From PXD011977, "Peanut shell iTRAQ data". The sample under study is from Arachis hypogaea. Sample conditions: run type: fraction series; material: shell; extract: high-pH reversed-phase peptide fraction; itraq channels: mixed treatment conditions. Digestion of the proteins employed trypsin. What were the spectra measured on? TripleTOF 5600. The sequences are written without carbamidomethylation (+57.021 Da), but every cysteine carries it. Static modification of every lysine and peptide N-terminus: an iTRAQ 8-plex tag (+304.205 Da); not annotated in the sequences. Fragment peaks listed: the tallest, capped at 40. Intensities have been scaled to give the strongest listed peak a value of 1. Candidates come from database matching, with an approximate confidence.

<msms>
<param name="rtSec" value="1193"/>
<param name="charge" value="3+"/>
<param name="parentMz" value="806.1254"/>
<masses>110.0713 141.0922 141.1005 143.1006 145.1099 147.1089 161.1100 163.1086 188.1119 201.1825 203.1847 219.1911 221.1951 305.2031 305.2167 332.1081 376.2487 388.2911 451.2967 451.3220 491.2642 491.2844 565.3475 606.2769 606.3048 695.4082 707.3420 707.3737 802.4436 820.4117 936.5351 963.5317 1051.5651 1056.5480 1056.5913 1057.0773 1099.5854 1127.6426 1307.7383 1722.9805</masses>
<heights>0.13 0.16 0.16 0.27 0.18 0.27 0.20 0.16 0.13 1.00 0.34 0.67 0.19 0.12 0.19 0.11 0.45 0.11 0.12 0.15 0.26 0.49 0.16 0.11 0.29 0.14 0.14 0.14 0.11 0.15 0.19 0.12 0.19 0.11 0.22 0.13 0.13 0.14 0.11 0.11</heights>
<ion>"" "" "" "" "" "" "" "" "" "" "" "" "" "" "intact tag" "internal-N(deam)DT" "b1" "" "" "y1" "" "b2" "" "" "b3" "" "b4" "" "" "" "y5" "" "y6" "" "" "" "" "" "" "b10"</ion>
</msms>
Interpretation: AN(deam)DTIKLDLEENK [0.99]
Error: -3.4 ppm
Matched intensity: 27%
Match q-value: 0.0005
Measured neutral mass: 2415.354 Da
Order not shown by the fragments: I5-L7, L9-E10, E11-N12